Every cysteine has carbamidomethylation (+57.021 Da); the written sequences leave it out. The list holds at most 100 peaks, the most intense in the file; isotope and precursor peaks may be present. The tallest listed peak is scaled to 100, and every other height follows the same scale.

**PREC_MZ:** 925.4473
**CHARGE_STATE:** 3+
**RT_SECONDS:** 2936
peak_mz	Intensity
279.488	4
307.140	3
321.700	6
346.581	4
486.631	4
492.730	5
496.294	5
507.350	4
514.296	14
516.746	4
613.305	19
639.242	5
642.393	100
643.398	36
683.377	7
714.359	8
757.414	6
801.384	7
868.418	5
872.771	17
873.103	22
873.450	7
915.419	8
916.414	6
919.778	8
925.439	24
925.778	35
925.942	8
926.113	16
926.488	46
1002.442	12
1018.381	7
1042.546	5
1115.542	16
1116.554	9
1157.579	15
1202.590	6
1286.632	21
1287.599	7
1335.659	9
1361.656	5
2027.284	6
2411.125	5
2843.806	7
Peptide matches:
#1 [Carbamyl]-DARQVTSNSLSGTQEDGLDDPRLEK: 99%
PTMs: carbamylation on the N-terminus; Intensity explained: 70%; Bond coverage: 13 of 24; Protein: Alpha-2-macroglobulin receptor-associated protein (LRPAP1, P30533); Organism: Homo sapiens; Neutral mass: 2773.320 Da; Residues whose order the peaks leave open: A2-V5, G12-Q14, G17-D19, P21-K25
Fragment ions:
321.700	y5^2
492.730	b9-18^2
613.305	b5
642.393	y5
643.398	y5 13C
714.359	b6
757.414	y6
801.384	b7
872.771	y24^3
873.103	y24^3 13C
915.419	b8
919.778	parent-17^3
925.439	parent^3
925.778	parent^3 13C
926.113	parent^3 13C2
1002.442	b9
1042.546	y9
1115.542	b10
1116.554	b10 13C
1157.579	y10
1202.590	b11
1286.632	y11

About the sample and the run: Sample: Homo sapiens. Cleavage enzyme: trypsin. MS2 fragmentation method: HCD.